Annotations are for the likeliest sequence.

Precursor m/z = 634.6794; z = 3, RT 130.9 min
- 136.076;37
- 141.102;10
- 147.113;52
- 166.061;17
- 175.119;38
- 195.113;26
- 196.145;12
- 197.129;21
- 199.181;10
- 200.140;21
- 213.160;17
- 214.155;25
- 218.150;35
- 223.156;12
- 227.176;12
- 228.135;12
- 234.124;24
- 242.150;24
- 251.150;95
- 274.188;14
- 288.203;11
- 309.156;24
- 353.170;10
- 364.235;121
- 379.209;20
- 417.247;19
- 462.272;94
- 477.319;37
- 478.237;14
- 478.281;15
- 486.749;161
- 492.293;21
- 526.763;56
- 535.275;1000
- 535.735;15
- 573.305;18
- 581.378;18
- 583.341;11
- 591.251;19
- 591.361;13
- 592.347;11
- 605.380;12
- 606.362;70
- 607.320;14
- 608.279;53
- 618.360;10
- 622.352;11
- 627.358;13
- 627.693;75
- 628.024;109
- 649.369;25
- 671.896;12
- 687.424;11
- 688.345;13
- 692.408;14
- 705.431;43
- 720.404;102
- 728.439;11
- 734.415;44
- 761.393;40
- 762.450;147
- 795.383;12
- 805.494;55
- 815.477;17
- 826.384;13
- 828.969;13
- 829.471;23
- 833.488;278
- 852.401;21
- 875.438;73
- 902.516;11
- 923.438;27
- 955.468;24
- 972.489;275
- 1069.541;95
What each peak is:
147.11,y1 +K
218.15,y2 +A
462.27,y4 +PF
761.39,y7 +GNQ
875.44,y8 +N
972.49,y9 +P
486.75,y9 2+
1069.54,y10 +P
535.28,y10 2+
251.15,b2 +LH
364.24,b3 +I
477.32,b4 +I
606.36,b5 +E
705.43,b6 +V
762.45,b7 +G
833.49,b8 +A
417.25,b8 2+
200.14,y2-H2O
573.31,y5-NH3
955.47,y9-NH3
478.24,y9-NH3 2+
526.76,y10-NH3 2+
687.42,b6-H2O
815.48,b8-H2O
223.16,a2
805.49,a8
195.11,PP internal
199.18,II-CO internal
227.18,II internal
228.14,VGA internal
309.16,PPN internal
608.28,PPNGNQ internal
Leading candidate: LHIIEVGAPPNGNQPFAK
Estimated confidence: firm
Modified residues: none | Theoretical neutral mass: 1901.0159 Da | Intensity explained: 75% | Bonds covered: 13 of 17 | Taxon: Drosophila melanogaster

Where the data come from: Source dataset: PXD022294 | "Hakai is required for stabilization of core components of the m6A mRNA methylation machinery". Biological source: Drosophila melanogaster. Recorded for this sample: strain: S2R+; material: cells; genotype: control knockdown (lacZ dsRNA). The proteins underwent trypsin digestion. MS/MS on Q Exactive Plus, fragmentation by HCD.